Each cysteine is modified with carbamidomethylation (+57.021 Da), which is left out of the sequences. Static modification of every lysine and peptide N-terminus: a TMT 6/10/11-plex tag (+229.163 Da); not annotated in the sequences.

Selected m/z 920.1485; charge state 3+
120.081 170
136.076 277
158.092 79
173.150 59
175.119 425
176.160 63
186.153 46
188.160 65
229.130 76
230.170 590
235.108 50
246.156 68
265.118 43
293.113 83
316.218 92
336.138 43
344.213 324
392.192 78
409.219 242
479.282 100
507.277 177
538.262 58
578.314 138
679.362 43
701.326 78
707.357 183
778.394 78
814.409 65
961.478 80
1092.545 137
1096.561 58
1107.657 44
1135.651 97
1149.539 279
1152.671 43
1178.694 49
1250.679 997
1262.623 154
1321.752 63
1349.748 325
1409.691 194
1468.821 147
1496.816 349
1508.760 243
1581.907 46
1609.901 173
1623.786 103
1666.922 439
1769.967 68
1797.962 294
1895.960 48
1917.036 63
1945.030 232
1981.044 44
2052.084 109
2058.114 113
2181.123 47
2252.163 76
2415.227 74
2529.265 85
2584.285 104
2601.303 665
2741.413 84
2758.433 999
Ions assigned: 120.081 immonium F, 136.076 immonium Y, 158.092 y_1-NH3, 175.119 y_1, 229.130 y_2-NH3, 230.170 cleaved tag, 235.108 int(YA), 246.156 y_2, 265.118 int(YE-CO), 293.113 int(YE), 316.218 a_1, 336.138 int(GMF), 344.213 b_1, 392.192 y_3-NH3, 409.219 y_3, 479.282 a_2, 507.277 b_2, 538.262 y_4, 578.314 b_3, 679.362 a_4, 701.326 y_5, 707.357 b_4, 778.394 b_5, 814.409 y_6, 961.478 y_7, 1107.657 a_6, 1135.651 b_6, 1149.539 y_9, 1250.679 b_7, 1262.623 y_10, 1321.752 a_8, 1349.748 b_8, 1409.691 y_11, 1468.821 a_9, 1496.816 b_9, 1508.760 y_12, 1581.907 a_10, 1609.901 b_10, 1623.786 y_13, 1666.922 b_11, 1769.967 a_12, 1797.962 b_12, 1917.036 a_13, 1945.030 b_13, 1981.044 y_14, 2052.084 y_15, 2058.114 b_14, 2181.123 y_16, 2252.163 y_17, 2415.227 y_18, 2758.433 precursor
Proposed peptide: NYAEAKDVFLGMFLYEYAR - high, 99%
PTMs: only the fixed ones | Calculated mass: 2757.4242 Da | Mass error: -0.2 ppm | Cleavages seen: 18 of 18 | From protein: Albumin (ALB, P02768) | Taxon: Homo sapiens | Observed mass: 2757.424 Da | Order not shown by the fragments: none

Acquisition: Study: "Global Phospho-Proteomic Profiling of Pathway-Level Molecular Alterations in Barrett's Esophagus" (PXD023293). Organism of origin: Homo sapiens. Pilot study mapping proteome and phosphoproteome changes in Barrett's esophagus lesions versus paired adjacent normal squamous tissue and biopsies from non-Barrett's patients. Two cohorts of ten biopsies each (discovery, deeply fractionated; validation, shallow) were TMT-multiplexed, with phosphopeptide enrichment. Recorded for this sample: material: esophageal biopsy; multiplexed: Barrett's esophagus, paired adjacent normal and non-Barrett's control biopsies. Enzyme: trypsin. Measured on Q Exactive HF-X. Fragment m/z values are singly charged equivalents where a charge could be assigned, and as recorded otherwise.